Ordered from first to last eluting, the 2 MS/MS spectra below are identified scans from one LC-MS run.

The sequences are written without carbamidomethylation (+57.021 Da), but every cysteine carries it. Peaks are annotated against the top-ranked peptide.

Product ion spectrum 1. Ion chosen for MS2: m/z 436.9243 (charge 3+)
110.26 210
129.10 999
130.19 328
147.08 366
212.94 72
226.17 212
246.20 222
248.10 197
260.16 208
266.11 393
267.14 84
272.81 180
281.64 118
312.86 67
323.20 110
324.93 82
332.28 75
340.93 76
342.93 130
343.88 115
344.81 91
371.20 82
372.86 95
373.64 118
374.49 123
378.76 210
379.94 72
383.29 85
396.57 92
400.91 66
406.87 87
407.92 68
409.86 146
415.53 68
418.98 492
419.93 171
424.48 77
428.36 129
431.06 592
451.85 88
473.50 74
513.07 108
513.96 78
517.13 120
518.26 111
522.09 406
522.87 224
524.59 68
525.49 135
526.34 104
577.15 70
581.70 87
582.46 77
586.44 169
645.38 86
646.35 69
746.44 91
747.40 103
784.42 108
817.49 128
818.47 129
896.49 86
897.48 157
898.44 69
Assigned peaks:
* 147.08 = y(1)
* 260.16 = y(2)
* 747.40 = y(6)
* 374.49 = y(6)^2
* 818.47 = y(7)
* 409.86 = y(7)^2
* 522.09 = y(9)^2
* 586.44 = y(10)^2
* 266.11 = b(2)
* 246.20 = b(4)^2
* 281.64 = b(5)^2
* 332.28 = b(6)^2
* 396.57 = b(7)^2
* 525.49 = b(9)^2
* 581.70 = b(10)^2
* 129.10 = y(1)-H2O
* 371.20 = y(3)-H2O
* 400.91 = y(7)-H2O^2
* 248.10 = b(2)-H2O
* 272.81 = b(5)-H2O^2
* 645.38 = b(6)-H2O
* 451.85 = b(8)-H2O^2
* 431.06 = parent-H2O^3
ID: HKPKATKEQ(deam)LK - 0.85
Mods: deamidation on Q9 | Error: -3.9 ppm | Bond coverage: 8 of 10

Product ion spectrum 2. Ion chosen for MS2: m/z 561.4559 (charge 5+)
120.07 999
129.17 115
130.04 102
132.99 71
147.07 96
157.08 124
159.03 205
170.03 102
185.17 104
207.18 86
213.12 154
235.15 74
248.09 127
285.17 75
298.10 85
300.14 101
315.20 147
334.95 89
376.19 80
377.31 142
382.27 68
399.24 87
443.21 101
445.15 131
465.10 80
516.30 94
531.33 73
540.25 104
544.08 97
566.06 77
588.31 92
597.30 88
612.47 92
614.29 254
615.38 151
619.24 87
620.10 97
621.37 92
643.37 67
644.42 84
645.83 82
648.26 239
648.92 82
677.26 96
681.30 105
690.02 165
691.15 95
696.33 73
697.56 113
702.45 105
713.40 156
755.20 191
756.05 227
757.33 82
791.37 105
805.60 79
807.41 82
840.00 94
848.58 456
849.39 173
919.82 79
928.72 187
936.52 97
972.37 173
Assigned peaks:
* 147.07 = y(1)
* 377.31 = y(3)
* 540.25 = y(4)
* 677.26 = y(5)
* 791.37 = y(6)
* 621.37 = y(10)^2
* 690.02 = y(11)^2
* 848.58 = y(14)^2
* 566.06 = y(14)^3
* 315.20 = b(2)
* 443.21 = b(3)
* 614.29 = b(5)
* 713.40 = b(6)
* 129.17 = y(1)-H2O
* 597.30 = b(5)-NH3
* 696.33 = b(6)-NH3
* 120.07 = imm F
ID: WQQGNVFSCSVMHEALHNHYTQ(deam)K as its M+1 isotope - 0.90
Mods: deamidation on Q22 | Bond coverage: 12 of 22

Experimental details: The sample analysed here came from Homo sapiens. The study asks whether pregnancy-related proteins in cerebrospinal fluid are associated with preeclampsia. CSF collected at spinal anesthesia from preeclamptic women, normotensive pregnant women and non-pregnant women was compared by label-free proteomics. Experimental condition: material: cerebrospinal fluid; clinical group: non-pregnant. Cleavage enzyme: trypsin. For these measurements the instrument was Orbitrap Fusion Lumos and fragmentation was done by HCD. The fragment scans are low resolution (about ±0.5 m/z).